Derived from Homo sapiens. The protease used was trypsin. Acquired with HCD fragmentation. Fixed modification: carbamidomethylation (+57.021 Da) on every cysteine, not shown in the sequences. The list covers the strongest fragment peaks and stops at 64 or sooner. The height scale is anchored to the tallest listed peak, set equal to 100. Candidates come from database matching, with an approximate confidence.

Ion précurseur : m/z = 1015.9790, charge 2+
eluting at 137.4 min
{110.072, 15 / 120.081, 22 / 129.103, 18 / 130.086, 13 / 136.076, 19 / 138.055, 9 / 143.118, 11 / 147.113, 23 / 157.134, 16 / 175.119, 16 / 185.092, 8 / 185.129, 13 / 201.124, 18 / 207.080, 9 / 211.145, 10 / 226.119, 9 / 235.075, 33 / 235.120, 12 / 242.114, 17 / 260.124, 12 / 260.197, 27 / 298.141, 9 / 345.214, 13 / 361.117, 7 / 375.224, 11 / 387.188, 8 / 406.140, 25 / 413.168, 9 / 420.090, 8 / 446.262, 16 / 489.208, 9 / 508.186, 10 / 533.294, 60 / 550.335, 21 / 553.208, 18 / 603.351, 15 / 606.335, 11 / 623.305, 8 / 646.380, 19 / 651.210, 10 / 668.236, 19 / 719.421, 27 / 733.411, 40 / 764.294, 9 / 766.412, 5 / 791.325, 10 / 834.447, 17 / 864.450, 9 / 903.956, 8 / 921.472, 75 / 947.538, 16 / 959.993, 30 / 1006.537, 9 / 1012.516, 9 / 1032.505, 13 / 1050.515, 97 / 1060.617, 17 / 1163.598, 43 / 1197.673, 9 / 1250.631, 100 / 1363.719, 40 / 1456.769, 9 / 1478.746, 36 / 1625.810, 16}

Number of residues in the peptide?
It has 19 residues.

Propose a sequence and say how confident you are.
M(+15.99)SGNFDLSIEGMSISADLK
Match confidence: 99%
Other candidates: none close

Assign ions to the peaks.
120.081 -> F immonium; 129.103 -> y1-H2O; 130.086 -> y1-NH3; 147.113 -> y1; 201.124 -> int LS; 207.080 -> a2; 235.075 -> b2; 260.197 -> y2; 375.224 -> y3; 387.188 -> int SIEG; 406.140 -> b4; 446.262 -> y4; 489.208 -> b5-CH4SO; 533.294 -> y5; 553.208 -> b5; 646.380 -> y6; 651.210 -> b6-NH3; 668.236 -> b6; 733.411 -> y7; 764.294 -> b7-NH3; 864.450 -> y8; 921.472 -> y9; 1032.505 -> y10-H2O; 1050.515 -> y10; 1163.598 -> y11; 1250.631 -> y12; 1363.719 -> y13; 1478.746 -> y14; 1625.810 -> y15

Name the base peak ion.
The peak at m/z 1250.631 belongs to y12, i.e. the last 12 residues (SIEGMSISADLK), charge 1+.

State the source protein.
Bactericidal permeability-increasing protein (BPI, P17213), residues 131 to 149.